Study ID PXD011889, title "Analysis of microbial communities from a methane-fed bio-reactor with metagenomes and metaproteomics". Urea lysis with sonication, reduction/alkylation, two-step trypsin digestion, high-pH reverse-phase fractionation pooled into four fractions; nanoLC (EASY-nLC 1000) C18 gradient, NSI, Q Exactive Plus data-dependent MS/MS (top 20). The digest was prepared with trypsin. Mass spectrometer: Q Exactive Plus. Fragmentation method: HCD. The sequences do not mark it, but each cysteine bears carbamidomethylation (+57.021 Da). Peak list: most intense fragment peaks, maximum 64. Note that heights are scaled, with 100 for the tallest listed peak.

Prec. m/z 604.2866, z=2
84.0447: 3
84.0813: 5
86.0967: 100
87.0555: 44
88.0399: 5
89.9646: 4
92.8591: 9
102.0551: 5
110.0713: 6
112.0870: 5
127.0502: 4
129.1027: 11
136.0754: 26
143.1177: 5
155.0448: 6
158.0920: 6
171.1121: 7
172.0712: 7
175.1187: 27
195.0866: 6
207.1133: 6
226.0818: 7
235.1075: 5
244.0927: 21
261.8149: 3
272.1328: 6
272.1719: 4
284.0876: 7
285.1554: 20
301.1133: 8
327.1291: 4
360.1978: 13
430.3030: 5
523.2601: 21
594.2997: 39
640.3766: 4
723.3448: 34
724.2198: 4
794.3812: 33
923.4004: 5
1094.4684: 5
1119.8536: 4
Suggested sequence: LGNEAEAYANR
Confidence: 0.99
Could also be: nothing close
PTMs: none
Chemical formula: C50H78N16O19
Theoretical neutral mass: 1206.5629 Da
Error: -3.5 ppm
Explained intensity: 82%
Bonds covered: 9 of 10
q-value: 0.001
Order not shown by the fragments: A9-N10
Peak assignments: immonium E-18 (84.0447); immonium L/I (86.0967); immonium N (87.0555); immonium E (102.0551); immonium R-17 (112.0870); immonium Y (136.0754); a2 (143.1177); y1-17 (158.0920); b2 (171.1121); internal-GN (172.0712); y1 (175.1187); internal-AY-28 (207.1133); internal-NE-18 (226.0818); internal-AY (235.1075); internal-NE (244.0927); y2-17 (272.1328); b3 (285.1554); internal-GNE (301.1133); y3 (360.1978); y4 (523.2601); y5 (594.2997); y6 (723.3448); y7 (794.3812); y10 (1094.4684)